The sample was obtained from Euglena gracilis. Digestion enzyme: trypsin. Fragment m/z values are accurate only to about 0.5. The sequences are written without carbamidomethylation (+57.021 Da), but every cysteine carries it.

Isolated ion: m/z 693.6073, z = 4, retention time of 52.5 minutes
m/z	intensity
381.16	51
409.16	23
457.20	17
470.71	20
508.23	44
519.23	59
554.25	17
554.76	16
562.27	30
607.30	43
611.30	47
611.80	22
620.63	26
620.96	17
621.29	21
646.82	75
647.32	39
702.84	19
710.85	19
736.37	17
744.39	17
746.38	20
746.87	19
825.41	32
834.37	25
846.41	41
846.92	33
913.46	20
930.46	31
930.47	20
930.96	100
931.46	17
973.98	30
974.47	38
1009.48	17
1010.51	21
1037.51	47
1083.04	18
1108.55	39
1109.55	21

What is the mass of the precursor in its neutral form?
Neutral mass = 4 × (m/z − 1.00728) = 2770.400 Da.

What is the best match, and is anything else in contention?
GFGFVVFASPAEAAQAIAPHFHSIDGK (99%)

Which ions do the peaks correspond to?
409.16,b(4)
470.71,y(8)²⁺
508.23,b(5)
519.23,y(5)
554.76,y(10)²⁺
607.30,b(6)
611.30,y(11)²⁺
620.96,y(18)³⁺
646.82,y(12)²⁺
710.85,y(13)²⁺
736.37,b(7)-H2O
746.38,y(14)²⁺
825.41,b(8)
846.41,y(16)²⁺
930.96,y(18)²⁺
974.47,y(19)²⁺
1009.48,b(10) or y(20)²⁺
1037.51,y(9)
1083.04,y(21)²⁺
1108.55,y(10)
1109.55,y(10)+i

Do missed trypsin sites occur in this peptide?
None were missed.